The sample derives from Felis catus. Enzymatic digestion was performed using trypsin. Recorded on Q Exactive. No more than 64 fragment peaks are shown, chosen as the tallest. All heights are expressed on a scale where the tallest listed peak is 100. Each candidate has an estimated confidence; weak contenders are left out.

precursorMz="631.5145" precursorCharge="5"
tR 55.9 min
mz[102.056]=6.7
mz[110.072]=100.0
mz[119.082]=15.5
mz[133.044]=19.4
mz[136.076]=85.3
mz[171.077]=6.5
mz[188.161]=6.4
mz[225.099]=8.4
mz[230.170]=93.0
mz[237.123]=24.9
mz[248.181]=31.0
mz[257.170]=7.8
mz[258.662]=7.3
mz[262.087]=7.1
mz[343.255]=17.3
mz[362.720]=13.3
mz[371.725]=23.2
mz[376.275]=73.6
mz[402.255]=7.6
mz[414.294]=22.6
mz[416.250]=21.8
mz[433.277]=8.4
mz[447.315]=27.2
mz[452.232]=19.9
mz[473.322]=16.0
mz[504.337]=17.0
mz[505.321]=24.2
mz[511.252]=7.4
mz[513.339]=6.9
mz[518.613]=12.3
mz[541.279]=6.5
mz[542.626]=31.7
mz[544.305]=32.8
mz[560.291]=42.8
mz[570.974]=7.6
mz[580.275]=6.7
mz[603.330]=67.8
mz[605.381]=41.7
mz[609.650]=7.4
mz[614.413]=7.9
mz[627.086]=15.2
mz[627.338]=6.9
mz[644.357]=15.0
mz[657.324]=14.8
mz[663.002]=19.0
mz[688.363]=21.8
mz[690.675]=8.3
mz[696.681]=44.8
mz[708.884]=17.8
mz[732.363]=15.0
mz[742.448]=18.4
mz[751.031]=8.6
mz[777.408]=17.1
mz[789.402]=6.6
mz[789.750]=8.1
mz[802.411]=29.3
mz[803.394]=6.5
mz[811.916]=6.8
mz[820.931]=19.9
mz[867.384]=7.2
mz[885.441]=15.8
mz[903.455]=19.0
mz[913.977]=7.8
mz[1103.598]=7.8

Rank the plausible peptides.
- (tmt)-WQSGNTYTC(cam)SVSHEALHSHHTQK(tmt) (99%)

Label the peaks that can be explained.
102.056 imm. E, 110.072 imm. H, 133.044 imm. C(cam), 136.076 imm. Y, 225.099 SH internal, 230.170 whole tag, 262.087 TC(cam) internal, 362.720 y4-H2O^2, 371.725 y4^2, 376.275 y1, 416.250 b1, 504.337 y2, 518.613 y11^3, 544.305 b2, 605.381 y3, 609.650 y14^3, 644.357 y9^2, 663.002 y15^3, 688.363 b4, 696.681 y16^3, 708.884 y10^2, 742.448 y4, 751.031 y17^3, 777.408 y11^2, 802.411 b5, 811.916 y12-H2O^2, 820.931 y12^2, 885.441 b6-H2O, 903.455 b6, 913.977 y14^2, 1103.598 y7